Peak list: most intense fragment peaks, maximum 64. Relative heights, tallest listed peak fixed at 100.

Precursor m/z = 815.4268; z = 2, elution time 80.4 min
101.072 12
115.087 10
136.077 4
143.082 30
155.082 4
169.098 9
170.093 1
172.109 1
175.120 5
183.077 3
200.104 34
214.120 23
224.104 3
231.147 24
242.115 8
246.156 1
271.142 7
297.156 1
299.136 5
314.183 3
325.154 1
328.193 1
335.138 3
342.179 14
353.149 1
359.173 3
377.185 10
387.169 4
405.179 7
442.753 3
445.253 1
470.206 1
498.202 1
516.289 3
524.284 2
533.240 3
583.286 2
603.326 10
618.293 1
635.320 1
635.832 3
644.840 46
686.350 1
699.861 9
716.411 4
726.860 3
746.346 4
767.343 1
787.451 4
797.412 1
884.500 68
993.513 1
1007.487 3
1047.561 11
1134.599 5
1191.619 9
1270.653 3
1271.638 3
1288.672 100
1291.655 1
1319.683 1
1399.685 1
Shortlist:
1. AAAQPGSYPALSAQAAR | 99%
Monoisotopic mass: 1628.8271 Da | Precursor mass error: +7.3 ppm | Matched intensity: 86% | Source protein: Acetyl-coenzyme A synthetase 2-like, mitochondrial (ACSS1, Q9NUB1) | Position in protein: 51-67 | Organism: Homo sapiens | Precursor neutral mass: 1628.839 Da | Order taken from the database: Q14-A15
Assignments:
imm. Q: 101.07
a2: 115.09
imm. Y: 136.08
b2: 143.08
int(PG): 155.08
int(PA): 169.10
int(AQ-CO): 172.11
y1: 175.12
int(AQ): 200.10
b3: 214.12
int(PGS-H2O): 224.10
int(PGS): 242.12
y2: 246.16
int(AAQ): 271.14
int(AQP): 297.16
a4: 314.18
b4-NH3: 325.15
b4: 342.18
int(PGSY): 405.18
y9++: 442.75
y4: 445.25
y5: 516.29
y10++: 524.28
b7: 583.29
y6: 603.33
y13-H2O++: 635.83
y13++: 644.84
y14-H2O++: 699.86
y7: 716.41
b8: 746.35
y8: 787.45
y9: 884.50
y10: 1047.56
y11: 1134.60
y12: 1191.62
y13-H2O: 1270.65
y13-NH3: 1271.64
y13: 1288.67

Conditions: The biological material was derived from Homo sapiens. Sample details: method: Q Exactive, LC-MS/MS. Spectra were acquired by HCD fragmentation.